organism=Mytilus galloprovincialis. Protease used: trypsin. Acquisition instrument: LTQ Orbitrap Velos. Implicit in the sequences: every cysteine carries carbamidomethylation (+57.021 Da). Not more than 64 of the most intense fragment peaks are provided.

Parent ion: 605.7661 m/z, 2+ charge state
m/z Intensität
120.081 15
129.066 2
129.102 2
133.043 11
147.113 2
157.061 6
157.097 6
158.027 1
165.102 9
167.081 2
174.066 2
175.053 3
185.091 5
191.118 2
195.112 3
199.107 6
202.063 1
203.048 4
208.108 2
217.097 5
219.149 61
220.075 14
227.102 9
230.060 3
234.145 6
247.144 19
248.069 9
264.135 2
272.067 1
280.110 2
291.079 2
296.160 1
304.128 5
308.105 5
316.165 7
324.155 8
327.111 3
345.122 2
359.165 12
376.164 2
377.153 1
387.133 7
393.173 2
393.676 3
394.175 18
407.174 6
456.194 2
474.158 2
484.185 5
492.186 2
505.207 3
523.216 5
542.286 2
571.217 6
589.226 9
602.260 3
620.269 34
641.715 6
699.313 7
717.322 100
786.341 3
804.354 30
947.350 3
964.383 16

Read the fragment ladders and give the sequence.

The uncharged mass of the precursor at m/z 605.7661 (2+) is 1209.518 Da.

Beginning at water plus a proton (19.018), read the y ions from the C-terminus:
y1 147.113: +128.095 = K
y2 234.145: +87.032 = S
y3 394.175: +160.030 = C(+57.02)
y4 523.216: +129.041 = E
y5 620.269: +97.053 = P
y6 717.322: +97.053 = P
y7 804.354: +87.032 = S
y8 964.383: +160.029 = C(+57.02)
The gap from the last y ion to the whole peptide (MH+) is 246.14, which corresponds to possibly F + V (order not shown)

Stepping through the b ions from the N-terminus, beginning from a proton (1.007):
b2 247.144: +246.137 = possibly F + V (order not shown)
b3 407.174: +160.030 = C(+57.02)

Partial sequence: [246.137 Da]CSPPECSK.

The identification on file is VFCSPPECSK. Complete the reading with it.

Gap 246.137 -> VF (246.137)
Whole peptide: calculated 1209.516 Da, measured 1209.518.

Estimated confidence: almost certain
Peak annotations: 120.081 is immonium F, 129.102 is y1-H2O, 133.043 is immonium C(cam), 147.113 is y1, 157.097 is int. SP-CO, 167.081 is int. SP-H2O, 185.091 is int. SP, 195.112 is int. PP, 199.107 is int. PE-CO, 219.149 is a2, 220.075 is int. CS-CO, 227.102 is int. PE, 230.060 is int. CS-H2O, 234.145 is y2, 247.144 is b2, 248.069 is int. CS, 280.110 is int. FC-CO, 308.105 is int. FC, 324.155 is int. PPE, 327.111 is int. CSP-H2O, 345.122 is int. CSP, 359.165 is y6 2+, 376.164 is y3-H2O, 387.133 is int. PEC, 393.676 is y7-H2O 2+, 394.175 is y3, 407.174 is b3, 484.185 is int. PPEC, 505.207 is y4-H2O, 523.216 is y4, 571.217 is int. PPECS, 602.260 is y5-H2O, 620.269 is y5, 699.313 is y6-H2O, 717.322 is y6, 786.341 is y7-H2O, 804.354 is y7, 947.350 is y8-NH3, 964.383 is y8